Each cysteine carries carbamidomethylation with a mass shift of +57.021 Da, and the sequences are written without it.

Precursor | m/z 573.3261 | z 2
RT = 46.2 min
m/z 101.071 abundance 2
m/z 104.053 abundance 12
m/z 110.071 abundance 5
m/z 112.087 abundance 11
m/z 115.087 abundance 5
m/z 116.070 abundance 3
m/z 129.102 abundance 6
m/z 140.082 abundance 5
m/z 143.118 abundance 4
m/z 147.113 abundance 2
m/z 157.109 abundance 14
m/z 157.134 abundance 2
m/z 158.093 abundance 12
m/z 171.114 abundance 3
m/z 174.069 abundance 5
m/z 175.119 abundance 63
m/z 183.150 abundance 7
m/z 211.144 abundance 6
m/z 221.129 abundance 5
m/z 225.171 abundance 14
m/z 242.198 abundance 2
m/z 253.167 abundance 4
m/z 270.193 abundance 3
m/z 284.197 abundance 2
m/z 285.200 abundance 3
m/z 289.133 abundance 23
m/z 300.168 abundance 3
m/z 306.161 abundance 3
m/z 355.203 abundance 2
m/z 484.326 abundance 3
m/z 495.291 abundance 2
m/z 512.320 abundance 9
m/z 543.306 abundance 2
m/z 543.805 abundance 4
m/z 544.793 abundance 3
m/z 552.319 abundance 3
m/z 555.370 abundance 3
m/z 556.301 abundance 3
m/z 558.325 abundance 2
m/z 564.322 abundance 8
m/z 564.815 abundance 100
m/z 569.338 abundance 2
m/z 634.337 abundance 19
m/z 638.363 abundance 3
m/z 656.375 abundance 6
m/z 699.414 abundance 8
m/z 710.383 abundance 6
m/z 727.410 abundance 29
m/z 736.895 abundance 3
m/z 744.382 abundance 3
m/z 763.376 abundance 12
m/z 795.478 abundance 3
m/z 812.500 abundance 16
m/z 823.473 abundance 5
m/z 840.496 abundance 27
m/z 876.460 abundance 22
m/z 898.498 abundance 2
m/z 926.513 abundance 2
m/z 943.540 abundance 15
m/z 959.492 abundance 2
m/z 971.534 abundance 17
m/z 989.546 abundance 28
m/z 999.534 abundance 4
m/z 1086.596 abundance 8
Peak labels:
- 175.119: y(1)
- 306.161: y(2)
- 634.337: y(6)
- 763.376: y(7)
- 876.460: y(8)
- 989.546: y(9)
- 270.193: b(2)
- 512.320: b(4)
- 569.338: b(5)
- 656.375: b(6)
- 727.410: b(7)
- 840.496: b(8)
- 971.534: b(9)
- 157.109: y(1)-H2O
- 158.093: y(1)-NH3
- 289.133: y(2)-NH3
- 253.167: b(2)-NH3
- 495.291: b(4)-NH3
- 552.319: b(5)-NH3
- 638.363: b(6)-H2O
- 710.383: b(7)-NH3
- 355.203: b(7)-H2O(2+)
- 823.473: b(8)-NH3
- 242.198: a(2)
- 484.326: a(4)
- 699.414: a(7)
- 812.500: a(8)
- 943.540: a(9)
- 564.322: prec-H2O(2+)
- 564.815: prec-NH3(2+)
- 104.053: immonium M
- 112.087: immonium R-NH3
Peptide call: RLLEGSAIMR - 99%
Theoretical neutral mass: 1144.6387 Da | Precursor mass error: -0.9 ppm | Bond coverage: 9 of 9 | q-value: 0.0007 | Measured neutral mass: 1144.638 Da

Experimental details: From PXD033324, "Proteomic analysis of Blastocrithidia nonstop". Experimental condition: organism: Blastocrithidia nonstop; strain: p57; material: cells; extract: tryptic peptides (FASP). Cleavage enzyme: trypsin. Setup: LTQ Orbitrap Elite, HCD.